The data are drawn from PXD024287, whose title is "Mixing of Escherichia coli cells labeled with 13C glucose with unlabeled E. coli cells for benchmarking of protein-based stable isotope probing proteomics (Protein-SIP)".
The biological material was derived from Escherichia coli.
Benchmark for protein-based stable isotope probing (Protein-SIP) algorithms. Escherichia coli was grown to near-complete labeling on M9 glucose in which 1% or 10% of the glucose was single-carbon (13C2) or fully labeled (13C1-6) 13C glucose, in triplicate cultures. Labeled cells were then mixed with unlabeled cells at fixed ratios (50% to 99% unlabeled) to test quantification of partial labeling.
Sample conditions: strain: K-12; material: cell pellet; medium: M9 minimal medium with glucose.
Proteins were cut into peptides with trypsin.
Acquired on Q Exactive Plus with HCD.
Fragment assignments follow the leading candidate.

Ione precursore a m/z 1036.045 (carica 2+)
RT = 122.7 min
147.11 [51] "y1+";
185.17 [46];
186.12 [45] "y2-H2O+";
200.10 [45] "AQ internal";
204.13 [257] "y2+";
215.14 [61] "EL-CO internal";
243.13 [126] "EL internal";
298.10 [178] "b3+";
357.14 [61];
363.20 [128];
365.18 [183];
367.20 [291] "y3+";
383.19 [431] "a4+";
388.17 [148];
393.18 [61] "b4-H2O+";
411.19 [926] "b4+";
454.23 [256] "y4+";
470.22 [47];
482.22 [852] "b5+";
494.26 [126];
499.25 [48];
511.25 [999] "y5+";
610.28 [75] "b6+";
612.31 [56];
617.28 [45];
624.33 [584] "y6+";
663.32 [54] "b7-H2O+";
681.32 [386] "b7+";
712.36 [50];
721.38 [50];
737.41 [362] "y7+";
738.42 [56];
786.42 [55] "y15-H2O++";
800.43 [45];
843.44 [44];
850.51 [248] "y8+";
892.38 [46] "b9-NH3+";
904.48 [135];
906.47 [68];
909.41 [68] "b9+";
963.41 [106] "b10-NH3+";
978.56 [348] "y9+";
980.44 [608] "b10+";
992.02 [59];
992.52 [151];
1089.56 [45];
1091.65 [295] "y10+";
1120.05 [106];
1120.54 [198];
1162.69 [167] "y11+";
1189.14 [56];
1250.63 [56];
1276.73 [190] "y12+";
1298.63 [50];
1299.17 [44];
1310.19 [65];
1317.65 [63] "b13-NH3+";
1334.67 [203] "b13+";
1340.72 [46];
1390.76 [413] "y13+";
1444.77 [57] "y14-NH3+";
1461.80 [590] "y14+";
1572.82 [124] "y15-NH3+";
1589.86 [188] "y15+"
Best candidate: (pyro)-QGELAQANNALQLLLGSYGK
Est. probability: 99%
Calculated monoisotopic mass: 2070.0746 Da; Explained intensity: 82%; From protein: Cation efflux system protein CusC (cusC, Q8XBY3); Location: 232-251; Neutral mass: 2070.075 Da